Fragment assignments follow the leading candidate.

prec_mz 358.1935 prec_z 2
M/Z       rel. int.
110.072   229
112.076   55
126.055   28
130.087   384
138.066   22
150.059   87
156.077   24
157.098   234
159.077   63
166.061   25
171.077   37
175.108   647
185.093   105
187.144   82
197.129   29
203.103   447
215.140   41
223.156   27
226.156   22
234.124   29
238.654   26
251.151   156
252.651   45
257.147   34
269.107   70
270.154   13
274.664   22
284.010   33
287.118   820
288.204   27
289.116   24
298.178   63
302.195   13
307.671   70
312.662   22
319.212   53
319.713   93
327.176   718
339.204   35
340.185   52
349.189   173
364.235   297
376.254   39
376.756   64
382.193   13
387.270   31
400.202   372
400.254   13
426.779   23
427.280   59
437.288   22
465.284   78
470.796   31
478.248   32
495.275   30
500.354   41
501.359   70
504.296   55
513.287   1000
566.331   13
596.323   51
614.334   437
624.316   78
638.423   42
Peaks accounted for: 513.287 [y4], 287.118 [y2], 175.108 [a2], 203.103 [b2], 614.334 [y5], 400.202 [y3], 364.235 [LLH internal], 110.072 [immonium H], 349.189 [p-18(2+)], 251.151 [LH internal], 185.093 [b2-18], 150.059 [y1], 187.144 [TL-28 internal], 465.284 [TLLH internal], 269.107 [y2-18], 307.671 [y5(2+)], 298.178 [b3-18], 596.323 [y5-18], 215.140 [TL internal], 257.147 [y4(2+)], 495.275 [y4-18], 197.129 [TL-18 internal], 223.156 [LH-28 internal], 274.664 [b5-18(2+)], 382.193 [y3-18], 566.331 [b5]
Peptide candidates:
  TTLLHM	almost certain
Mods: none | Elemental formula: C31H54N8O9S | Monoisotopic mass: 714.3734 Da | Bond coverage: 5 of 5 | Order taken from the database: none

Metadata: The sample analysed here came from Homo sapiens. The spectra were recorded with HCD fragmentation.